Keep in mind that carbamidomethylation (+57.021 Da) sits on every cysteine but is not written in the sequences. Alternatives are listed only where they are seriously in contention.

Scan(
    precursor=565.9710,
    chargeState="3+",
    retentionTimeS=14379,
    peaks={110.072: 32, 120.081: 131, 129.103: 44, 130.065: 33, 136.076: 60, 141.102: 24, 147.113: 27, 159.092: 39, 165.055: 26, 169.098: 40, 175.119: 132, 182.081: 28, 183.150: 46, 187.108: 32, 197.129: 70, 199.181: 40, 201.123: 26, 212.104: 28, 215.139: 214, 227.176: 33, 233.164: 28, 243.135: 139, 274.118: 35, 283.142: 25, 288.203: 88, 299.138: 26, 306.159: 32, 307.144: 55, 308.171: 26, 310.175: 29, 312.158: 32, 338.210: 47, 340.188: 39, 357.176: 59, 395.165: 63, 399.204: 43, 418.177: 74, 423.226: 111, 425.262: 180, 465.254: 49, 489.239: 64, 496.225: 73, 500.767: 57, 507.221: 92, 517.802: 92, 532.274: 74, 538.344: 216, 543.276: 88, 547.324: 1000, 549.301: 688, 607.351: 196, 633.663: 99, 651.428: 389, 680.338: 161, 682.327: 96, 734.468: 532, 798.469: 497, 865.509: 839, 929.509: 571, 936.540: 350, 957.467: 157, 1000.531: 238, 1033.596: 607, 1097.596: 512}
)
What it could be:
1. ELLENPAMM[Oxidation]LLHLR | high, 98%
Molecular formula: C74H126N20O21S2; Theoretical neutral mass: 1694.8848 Da; Share of listed intensity explained: 66%; Cleavages seen: 10 of 13; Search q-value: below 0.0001; Measured neutral mass: 1694.891 Da; Stretches of unproven order: E1-L2, L3-N5
What each peak is: {"865.509": "y7-CH4SO+", "549.301": "y9++", "1033.596": "y9-CH4SO+", "929.509": "y7+", "734.468": "y6-CH4SO+", "1097.596": "y9+", "798.469": "y6+", "651.428": "y5+", "936.540": "y8-CH4SO+", "1000.531": "y8+", "538.344": "y4+", "215.139": "a2+", "425.262": "y3+", "243.135": "b2+", "175.119": "y1+", "288.203": "y2+", "357.176": "int LEN", "500.767": "y8++", "465.254": "y7++", "338.210": "b3-H2O+", "169.098": "int PA", "199.181": "int LL-CO", "227.176": "int LL", "110.072": "imm(H)", "212.104": "int NP", "283.142": "int NPA", "141.102": "int PA-CO"}

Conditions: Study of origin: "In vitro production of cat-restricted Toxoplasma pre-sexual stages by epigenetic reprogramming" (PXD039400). Species listed for the study: Homo sapiens and Toxoplasma gondii RH. For digestion, trypsin was used. Analysis was carried out on Q Exactive HF.